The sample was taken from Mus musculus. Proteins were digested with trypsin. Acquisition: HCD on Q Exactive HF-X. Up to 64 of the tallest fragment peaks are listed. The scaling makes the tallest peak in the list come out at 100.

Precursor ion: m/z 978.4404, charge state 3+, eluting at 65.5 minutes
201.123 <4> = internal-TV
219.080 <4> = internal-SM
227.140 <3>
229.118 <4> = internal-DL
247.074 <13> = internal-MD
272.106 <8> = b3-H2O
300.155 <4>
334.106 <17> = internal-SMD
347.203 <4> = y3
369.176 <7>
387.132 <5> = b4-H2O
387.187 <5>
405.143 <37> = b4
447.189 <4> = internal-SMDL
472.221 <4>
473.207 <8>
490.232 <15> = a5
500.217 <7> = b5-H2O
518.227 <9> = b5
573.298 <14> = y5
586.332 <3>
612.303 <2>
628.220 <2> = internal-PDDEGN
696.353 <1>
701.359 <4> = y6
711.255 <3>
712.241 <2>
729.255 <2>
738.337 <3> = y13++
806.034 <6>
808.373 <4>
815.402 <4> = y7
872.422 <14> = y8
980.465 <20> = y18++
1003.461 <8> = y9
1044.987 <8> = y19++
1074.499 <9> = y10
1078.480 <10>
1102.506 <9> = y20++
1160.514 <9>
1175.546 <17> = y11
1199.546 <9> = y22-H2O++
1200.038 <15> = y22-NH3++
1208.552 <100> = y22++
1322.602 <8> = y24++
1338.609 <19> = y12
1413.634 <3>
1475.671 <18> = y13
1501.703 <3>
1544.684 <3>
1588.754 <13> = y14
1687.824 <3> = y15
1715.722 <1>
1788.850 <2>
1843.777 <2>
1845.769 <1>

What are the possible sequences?
  ASMDLPDDEGNTVLHYTAMGNQPEATR (prob. 99%)